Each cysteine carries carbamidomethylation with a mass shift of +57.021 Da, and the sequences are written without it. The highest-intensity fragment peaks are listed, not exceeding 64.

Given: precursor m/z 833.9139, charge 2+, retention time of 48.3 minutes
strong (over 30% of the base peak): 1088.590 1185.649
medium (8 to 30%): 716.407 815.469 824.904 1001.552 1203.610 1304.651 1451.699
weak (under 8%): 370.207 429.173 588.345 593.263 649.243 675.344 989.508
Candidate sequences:
#1 QSFTDSWVQSNIVR, almost certain, 99%
Mods: none; Calculated monoisotopic mass: 1665.8111 Da; Intensity explained: 57%; Backbone bonds with an ion: 7 of 13; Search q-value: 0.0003; Observed mass: 1665.813 Da; Order not shown by the fragments: Q1-F3, S10-R14
Interpreted peaks:
mz,ion
588.345,y5
716.407,y6
815.469,y7
1001.552,y8
1088.590,y9
1203.610,y10
1304.651,y11
649.243,b6-NH3
824.904,precursor-H2O 2+

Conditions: The proteins were cleaved with trypsin. The peptides were measured on Q Exactive.